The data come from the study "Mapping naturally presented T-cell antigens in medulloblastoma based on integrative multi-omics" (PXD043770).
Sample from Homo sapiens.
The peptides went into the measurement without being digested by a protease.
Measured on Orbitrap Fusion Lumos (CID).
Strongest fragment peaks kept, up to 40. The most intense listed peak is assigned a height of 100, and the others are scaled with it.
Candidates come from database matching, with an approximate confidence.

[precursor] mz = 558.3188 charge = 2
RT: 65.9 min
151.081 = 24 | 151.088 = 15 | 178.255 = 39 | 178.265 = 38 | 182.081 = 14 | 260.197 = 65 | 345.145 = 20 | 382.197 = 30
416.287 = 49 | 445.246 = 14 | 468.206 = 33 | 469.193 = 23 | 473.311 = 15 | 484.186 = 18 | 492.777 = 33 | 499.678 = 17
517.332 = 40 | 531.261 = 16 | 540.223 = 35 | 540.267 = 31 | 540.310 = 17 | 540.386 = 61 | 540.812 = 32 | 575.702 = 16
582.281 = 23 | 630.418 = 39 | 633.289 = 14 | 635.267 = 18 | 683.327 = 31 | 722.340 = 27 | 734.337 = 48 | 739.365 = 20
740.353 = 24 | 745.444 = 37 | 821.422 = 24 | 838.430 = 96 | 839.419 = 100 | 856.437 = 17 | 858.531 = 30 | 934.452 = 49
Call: QEIDLTGVKL
Est. probability: 99%
Next best: none
PTMs: none | Calculated monoisotopic mass: 1114.6234 Da | Error: -0.3 ppm | Explained intensity: 51% | Bond coverage: 7 of 9 | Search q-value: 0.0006 | Protein's organism: Homo sapiens | Observed mass: 1114.623 Da | Stretches of unproven order: Q1-E2, G7-V8
Fragment assignments:
y2 260.197
y4 416.287
b4-H2O 468.206
b4-NH3 469.193
b9 2+ 492.777
y5 517.332
b5-NH3 582.281
y6 630.418
b6-NH3 683.327
b7-H2O 739.365
b7-NH3 740.353
y7 745.444
b8-H2O 838.430
b8-NH3 839.419
b8 856.437
y8 858.531
Probably mixed in: DEVYQVTVY, charge 2, m/z 558.27; its peaks: y1 182.081, y3 382.197, b5 635.267, b6 734.337, b8 934.452